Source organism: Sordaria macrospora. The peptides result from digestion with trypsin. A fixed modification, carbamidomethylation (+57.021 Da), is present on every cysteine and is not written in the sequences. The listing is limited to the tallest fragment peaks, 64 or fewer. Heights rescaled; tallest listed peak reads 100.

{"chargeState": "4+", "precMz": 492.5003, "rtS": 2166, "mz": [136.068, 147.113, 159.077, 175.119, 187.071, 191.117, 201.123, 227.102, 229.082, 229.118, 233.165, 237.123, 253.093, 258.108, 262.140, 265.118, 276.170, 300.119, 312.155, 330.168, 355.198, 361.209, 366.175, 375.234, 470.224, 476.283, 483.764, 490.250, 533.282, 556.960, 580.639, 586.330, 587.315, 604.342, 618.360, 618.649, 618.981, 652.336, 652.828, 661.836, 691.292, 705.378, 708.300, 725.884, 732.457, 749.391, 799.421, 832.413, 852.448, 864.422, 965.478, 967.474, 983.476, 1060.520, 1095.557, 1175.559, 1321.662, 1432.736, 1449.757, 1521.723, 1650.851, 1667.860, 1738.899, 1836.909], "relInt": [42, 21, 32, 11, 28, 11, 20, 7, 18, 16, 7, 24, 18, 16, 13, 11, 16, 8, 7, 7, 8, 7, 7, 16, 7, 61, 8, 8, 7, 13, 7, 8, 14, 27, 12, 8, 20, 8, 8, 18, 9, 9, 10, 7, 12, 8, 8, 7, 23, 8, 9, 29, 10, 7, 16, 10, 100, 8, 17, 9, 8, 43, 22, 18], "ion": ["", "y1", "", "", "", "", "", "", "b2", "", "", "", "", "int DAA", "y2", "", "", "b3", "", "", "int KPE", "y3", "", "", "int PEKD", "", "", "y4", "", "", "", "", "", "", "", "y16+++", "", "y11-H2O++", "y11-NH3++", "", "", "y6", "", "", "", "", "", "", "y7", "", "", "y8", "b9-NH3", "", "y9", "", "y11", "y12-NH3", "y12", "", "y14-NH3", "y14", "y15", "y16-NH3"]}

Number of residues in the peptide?
The peptide is 17 residues long.

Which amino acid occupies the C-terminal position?
Residue: lysine (K).

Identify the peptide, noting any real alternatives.
(ac)-ADAAFKPEKDFSKEVDK
Confidence in the match: 0.99

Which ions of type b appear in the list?
b2 and b3.

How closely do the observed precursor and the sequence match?
The error is +1.9 ppm relative to the theoretical m/z of 492.4994.

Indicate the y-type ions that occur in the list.
y1, y2, y3, y4, y6, y7, y8, y9, y11, y12, y14, y15 and y16.